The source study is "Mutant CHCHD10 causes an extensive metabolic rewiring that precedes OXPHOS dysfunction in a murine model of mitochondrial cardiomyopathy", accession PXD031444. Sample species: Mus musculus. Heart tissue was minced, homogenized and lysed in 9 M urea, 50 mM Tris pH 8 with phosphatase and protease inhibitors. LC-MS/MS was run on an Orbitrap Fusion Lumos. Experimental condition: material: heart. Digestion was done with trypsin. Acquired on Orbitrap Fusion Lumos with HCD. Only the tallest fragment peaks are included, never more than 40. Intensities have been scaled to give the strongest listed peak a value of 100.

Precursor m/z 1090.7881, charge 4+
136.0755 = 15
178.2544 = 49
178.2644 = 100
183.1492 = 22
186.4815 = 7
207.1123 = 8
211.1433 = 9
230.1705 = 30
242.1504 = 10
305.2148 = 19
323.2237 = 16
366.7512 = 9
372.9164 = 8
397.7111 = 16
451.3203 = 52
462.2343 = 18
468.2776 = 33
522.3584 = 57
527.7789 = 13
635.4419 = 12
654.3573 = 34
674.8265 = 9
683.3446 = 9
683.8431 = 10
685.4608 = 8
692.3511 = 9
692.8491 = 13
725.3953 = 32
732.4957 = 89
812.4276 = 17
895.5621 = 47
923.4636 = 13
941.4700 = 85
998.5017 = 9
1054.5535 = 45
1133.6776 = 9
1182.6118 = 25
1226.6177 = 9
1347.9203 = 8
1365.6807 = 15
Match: [+304.2071]-YWASELQNSVAYEC[+57.0215]VQLHGGWGYM[+15.9949]WEYPIAK[+304.2071]
Reliability: probable
Other contenders: none found
PTMs: a TMTpro tag on the N-terminus, carbamidomethylation on C14, oxidation on M24 and a TMTpro tag on K31
Formula: C190[13C]14H289N43[15N]4O55S2
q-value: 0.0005
Taxon: Mus musculus
Observed mass: 4359.123 Da
Order not fixed by the main ion series: N8-E26
Fragment assignments:
136.0755 = 15 "Imm-Y"
178.2544 = 49 "?"
178.2644 = 100 "?"
183.1492 = 22 "int. PI-CO"
186.4815 = 7 "?"
207.1123 = 8 "?"
211.1433 = 9 "int. PI"
230.1705 = 30 "?"
242.1504 = 10 "int. LQ"
305.2148 = 19 "whole tag"
323.2237 = 16 "?"
366.7512 = 9 "y4++"
372.9164 = 8 "?"
397.7111 = 16 "?"
451.3203 = 52 "y1+"
462.2343 = 18 "?"
468.2776 = 33 "b1+"
522.3584 = 57 "y2+"
527.7789 = 13 "?"
635.4419 = 12 "y3+"
654.3573 = 34 "b2+"
674.8265 = 9 "?"
683.3446 = 9 "?"
683.8431 = 10 "?"
685.4608 = 8 "?"
692.3511 = 9 "?"
692.8491 = 13 "?"
725.3953 = 32 "b3+"
732.4957 = 89 "y4+"
812.4276 = 17 "b4+"
895.5621 = 47 "y5+"
923.4636 = 13 "b5-H2O+"
941.4700 = 85 "b5+"
998.5017 = 9 "?"
1054.5535 = 45 "b6+"
1133.6776 = 9 "?"
1182.6118 = 25 "b7+"
1226.6177 = 9 "?"
1347.9203 = 8 "?"
1365.6807 = 15 "b9-H2O+"